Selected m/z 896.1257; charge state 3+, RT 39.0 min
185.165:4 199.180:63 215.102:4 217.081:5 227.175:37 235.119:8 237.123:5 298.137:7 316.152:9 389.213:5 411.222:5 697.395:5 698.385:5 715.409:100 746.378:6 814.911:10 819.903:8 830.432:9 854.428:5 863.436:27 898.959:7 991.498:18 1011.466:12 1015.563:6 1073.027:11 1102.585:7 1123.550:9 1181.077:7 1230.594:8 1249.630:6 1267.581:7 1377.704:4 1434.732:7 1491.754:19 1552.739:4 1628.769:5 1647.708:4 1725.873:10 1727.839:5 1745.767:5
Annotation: y3 +VDR = 389.213; y6 +PTK = 715.409; y7 +D = 830.432; y9 +GK = 1015.563; y10 +S = 1102.585; y13 +GAF = 1377.704; y14 +G = 1434.732; y15 +G = 1491.754; y15^2 = 746.378; y16^2 +H = 814.911; y17 +P = 1725.873; y17^2 = 863.436; y18^2 +A = 898.959; y21^2 +GGA = 991.498; y22^2 +Y = 1073.027; y23^2 +T = 1123.550; y24^2 +D = 1181.077; y25^2 +V = 1230.594; b2 +II = 227.175; y6-18 = 697.395; y6-17 = 698.385; y17-18^2 = 854.428; a2 = 199.180; internal VD = 215.102; internal DT = 217.081; internal PH = 235.119; internal VDT-18 = 298.137; internal VDT = 316.152
Likeliest peptide: IIVDTYGGAAPHGGGAFSGKDPTKVDR
Chance of being right: 99%
Not ruled out: none
PTMs: none; Theoretical neutral mass: 2685.3511 Da; Error: +1.6 ppm; Share of listed intensity explained: 86%; Cleavages seen: 16 of 26; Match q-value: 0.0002; Order not shown by the fragments: G7-A9, G15-F17, G19-K20, P22-K24, V25-R27

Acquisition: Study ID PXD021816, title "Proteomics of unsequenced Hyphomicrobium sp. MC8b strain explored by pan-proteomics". Sample species: Hyphomicrobium sp. MC8b. Recorded for this sample: strain: MC8b; material: cells; medium: mineral minimal medium; time: exponential phase; genome: PRJEB40967. Protease for the digest: trypsin. Instrument = Q Exactive HF.